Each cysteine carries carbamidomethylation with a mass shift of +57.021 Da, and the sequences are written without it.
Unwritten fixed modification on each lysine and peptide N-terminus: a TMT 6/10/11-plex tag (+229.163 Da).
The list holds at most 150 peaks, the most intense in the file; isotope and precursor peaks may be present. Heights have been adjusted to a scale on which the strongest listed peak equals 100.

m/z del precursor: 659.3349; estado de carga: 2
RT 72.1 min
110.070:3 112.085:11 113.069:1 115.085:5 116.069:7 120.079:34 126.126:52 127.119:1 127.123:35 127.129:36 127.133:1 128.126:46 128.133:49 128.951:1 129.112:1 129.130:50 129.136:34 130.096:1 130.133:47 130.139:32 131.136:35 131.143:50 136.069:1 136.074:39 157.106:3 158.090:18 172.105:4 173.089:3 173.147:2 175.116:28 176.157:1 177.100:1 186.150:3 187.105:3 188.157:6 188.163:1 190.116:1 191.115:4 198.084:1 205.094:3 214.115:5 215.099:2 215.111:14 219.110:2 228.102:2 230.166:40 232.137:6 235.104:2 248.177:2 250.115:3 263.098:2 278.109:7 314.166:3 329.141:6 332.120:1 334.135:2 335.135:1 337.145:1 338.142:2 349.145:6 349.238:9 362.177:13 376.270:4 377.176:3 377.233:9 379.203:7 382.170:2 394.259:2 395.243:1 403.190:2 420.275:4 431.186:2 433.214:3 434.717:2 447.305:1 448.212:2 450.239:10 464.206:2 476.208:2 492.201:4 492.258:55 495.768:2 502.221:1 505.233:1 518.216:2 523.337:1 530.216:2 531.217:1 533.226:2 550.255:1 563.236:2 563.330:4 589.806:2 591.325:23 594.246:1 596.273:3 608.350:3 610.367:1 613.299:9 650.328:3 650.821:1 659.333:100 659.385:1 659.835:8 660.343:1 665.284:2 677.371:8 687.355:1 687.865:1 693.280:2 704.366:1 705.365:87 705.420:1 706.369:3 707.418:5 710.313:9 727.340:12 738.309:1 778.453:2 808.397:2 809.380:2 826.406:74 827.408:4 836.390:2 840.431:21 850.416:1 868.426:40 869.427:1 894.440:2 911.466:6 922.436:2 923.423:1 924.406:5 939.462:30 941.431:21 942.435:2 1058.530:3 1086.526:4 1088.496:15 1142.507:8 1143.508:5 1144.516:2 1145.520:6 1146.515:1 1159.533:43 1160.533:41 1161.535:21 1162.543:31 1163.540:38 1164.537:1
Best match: FDVNYAFGR
Assignment confidence: high
PTMs: only the fixed ones; Chemical formula: C59[13C]4H89N14[15N]O16; Calculated mass: 1316.6716 Da; Error: -12.4 ppm; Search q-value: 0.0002; Protein's organism: Mus musculus; Measured neutral mass: 1316.655 Da
Labelled peaks: Imm-R-NH3 112.09, Imm-F 120.08, reporter 126.13, reporter 127.12, reporter 127.12, reporter 127.13, reporter 127.13, reporter 128.13, reporter 128.13, Imm-R 129.11, reporter 129.13, reporter 129.14, reporter 130.13, reporter 130.14, reporter 131.14, reporter 131.14, Imm-Y 136.07, y(1)-H2O 157.11, y(1)-NH3 158.09, y(1) 175.12, internal-FG-CO 177.10, internal-DV-CO 187.11, internal-AF-CO 191.12, internal-FG 205.09, internal-VN 214.12, internal-DV 215.10, y(2)-NH3 215.11, internal-AF 219.11, intact tag 230.17, y(2) 232.14, internal-YA 235.10, internal-NY-CO 250.12, internal-NY 278.11, internal-DVN 329.14, internal-NYA 349.15, a(1) 349.24, y(3)-NH3 362.18, internal-VNY 377.18, b(1) 377.23, y(3) 379.20, internal-YAF 382.17, y(4)-NH3 433.21, internal-VNYA 448.21, y(4) 450.24, internal-DVNY 492.20, b(2) 492.26, a(3) 563.33, b(3) 591.33, y(5)-NH3 596.27, y(5) 613.30, precursor-H2O++ 650.33, precursor-NH3++ 650.82, precursor++ 659.33, precursor++ M+1 659.84, a(4) 677.37, b(4)-H2O 687.36, b(4) 705.37, b(4) M+1 706.37, y(6)-NH3 710.31, y(6) 727.34, y(7)-NH3 809.38, y(7) 826.41, y(7) M+1 827.41, a(5) 840.43, b(5)-H2O 850.42, b(5) 868.43, b(5) M+1 869.43, a(6) 911.47, b(6)-NH3 922.44, y(8)-H2O 923.42, y(8)-NH3 924.41, b(6) 939.46, y(8) 941.43, y(8) M+1 942.44, a(7) 1058.53, b(7) 1086.53

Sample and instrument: This sample is of Mus musculus origin. Experimental condition: run type: fraction series; material: striatum; mixed conditions: vehicle + L-dopa and sitagliptin + L-dopa; fraction: fraction 09. Protease used: trypsin. Fragmentation was carried out by HCD, with Orbitrap Exploris 240 as the instrument.